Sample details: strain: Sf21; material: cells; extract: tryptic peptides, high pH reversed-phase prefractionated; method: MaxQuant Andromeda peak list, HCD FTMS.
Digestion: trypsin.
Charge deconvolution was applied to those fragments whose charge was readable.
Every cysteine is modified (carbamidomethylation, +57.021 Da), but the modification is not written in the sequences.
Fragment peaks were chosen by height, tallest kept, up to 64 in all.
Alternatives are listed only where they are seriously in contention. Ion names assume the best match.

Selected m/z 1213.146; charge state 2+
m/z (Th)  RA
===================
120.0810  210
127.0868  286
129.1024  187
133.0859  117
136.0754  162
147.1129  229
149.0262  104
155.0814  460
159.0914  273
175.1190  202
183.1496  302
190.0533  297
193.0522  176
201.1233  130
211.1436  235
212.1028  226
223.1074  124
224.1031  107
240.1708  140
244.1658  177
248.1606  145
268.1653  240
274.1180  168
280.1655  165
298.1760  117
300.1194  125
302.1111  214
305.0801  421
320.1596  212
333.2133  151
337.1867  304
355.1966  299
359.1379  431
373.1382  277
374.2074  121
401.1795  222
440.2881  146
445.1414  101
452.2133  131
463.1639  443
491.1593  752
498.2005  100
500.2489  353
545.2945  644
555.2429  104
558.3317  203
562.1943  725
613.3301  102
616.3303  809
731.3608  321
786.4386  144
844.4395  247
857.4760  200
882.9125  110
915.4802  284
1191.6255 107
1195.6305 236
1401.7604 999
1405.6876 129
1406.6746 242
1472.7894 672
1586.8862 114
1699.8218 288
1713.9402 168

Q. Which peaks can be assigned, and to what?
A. a2 = 127.09; y1-H2O = 129.10; imm Y = 136.08; y1 = 147.11; b2 = 155.08; int. PL-CO = 183.15; int. LS = 201.12; int. PL = 211.14; a3 = 240.17; b3 = 268.17; int. PLS-H2O = 280.17; int. PLS = 298.18; int. PDS = 300.12; y3 = 333.21; b4-H2O = 337.19; b4 = 355.20; int. DEGA = 373.14; int. PLY = 374.21; y5 = 545.29; int. PLYLA = 558.33; y6 = 616.33; y7 = 731.36; y8 = 844.44; y17²⁺ = 857.48; y9 = 915.48; y11 = 1191.63; y13 = 1401.76; y14 = 1472.79; y17 = 1713.94

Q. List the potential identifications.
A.
#1 GPLSIDEGAIAPLYLALDAPDSVK	99%

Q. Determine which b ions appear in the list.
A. b2, b3 and b4.

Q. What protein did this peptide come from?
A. carbonyl reductase (NADPH) (LOC118280647, A0A9R0DY52, Spodoptera frugiperda), residues 231 to 254; it is shared, with other genes numbering 1.

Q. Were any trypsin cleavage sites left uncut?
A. No missed sites.

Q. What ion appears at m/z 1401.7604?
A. m/z 1401.7604 is labelled y13, which refers to the last 13 residues (PLYLALDAPDSVK), charge 1+.